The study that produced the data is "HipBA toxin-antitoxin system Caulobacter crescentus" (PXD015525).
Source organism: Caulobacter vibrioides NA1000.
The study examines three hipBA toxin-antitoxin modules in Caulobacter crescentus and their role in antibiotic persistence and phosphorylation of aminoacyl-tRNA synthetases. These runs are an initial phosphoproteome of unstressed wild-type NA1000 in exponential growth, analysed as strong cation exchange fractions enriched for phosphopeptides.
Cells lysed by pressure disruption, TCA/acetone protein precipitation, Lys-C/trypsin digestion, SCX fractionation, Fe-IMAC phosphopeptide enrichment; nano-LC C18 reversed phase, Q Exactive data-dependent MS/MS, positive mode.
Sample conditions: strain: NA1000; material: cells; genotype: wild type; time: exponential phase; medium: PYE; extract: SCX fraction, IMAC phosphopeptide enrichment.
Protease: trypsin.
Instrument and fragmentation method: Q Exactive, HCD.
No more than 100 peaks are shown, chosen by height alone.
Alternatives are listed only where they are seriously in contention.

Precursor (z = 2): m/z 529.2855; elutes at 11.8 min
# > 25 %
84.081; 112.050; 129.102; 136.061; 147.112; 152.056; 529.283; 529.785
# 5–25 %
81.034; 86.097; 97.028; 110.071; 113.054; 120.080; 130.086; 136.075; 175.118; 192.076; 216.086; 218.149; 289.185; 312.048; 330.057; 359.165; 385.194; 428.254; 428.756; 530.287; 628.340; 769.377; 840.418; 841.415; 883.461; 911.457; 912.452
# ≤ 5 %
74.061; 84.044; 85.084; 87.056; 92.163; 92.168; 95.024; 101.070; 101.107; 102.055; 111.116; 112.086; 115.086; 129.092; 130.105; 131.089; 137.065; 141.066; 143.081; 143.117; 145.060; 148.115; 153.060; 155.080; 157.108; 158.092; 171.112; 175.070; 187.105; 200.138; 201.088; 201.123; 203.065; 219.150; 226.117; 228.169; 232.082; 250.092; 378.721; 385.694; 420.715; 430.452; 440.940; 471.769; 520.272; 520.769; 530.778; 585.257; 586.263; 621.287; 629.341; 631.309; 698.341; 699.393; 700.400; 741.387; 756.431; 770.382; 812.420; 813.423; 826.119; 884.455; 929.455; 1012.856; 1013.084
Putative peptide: SDRPELAAAK
Certainty: very strong
Modifications: none
Formula: C44H76N14O16
Theoretical neutral mass: 1056.5564 Da
Precursor mass error: +0.1 ppm
Bonds covered: 7 of 9
Species: Caulobacter vibrioides
Peak annotations: 84.044: E-H2O immonium; 84.081: K-NH3 immonium; 85.084: K-NH3 immonium isotope; 86.097: L/I immonium; 101.107: K immonium; 102.055: E immonium; 112.086: R-NH3 immonium; 129.102: y1-H2O; 130.086: y1-NH3; 130.105: y1-H2O isotope; 131.089: y1-NH3 isotope; 147.112: y1; 148.115: y1 isotope; 175.070: a2; 200.138: y2-H2O; 201.123: y2-NH3; 203.065: b2; 218.149: y2; 219.150: y2 isotope; 289.185: y3; 359.165: b3; 385.194: b7^2+; 385.694: b7^2+ isotope; 420.715: b8^2+; 428.254: y8^2+; 428.756: y8^2+ isotope; 520.272: parent-H2O^2+; 520.769: parent-NH3^2+; 529.283: parent^2+; 529.785: parent^2+ isotope; 530.287: parent^2+ 2nd isotope; 585.257: b5; 586.263: b5 isotope; 698.341: b6; 699.393: y7; 700.400: y7 isotope; 741.387: a7; 769.377: b7; 770.382: b7 isotope; 812.420: a8; 813.423: a8 isotope; 840.418: b8; 841.415: b8 isotope; 883.461: a9; 911.457: b9; 912.452: b9 isotope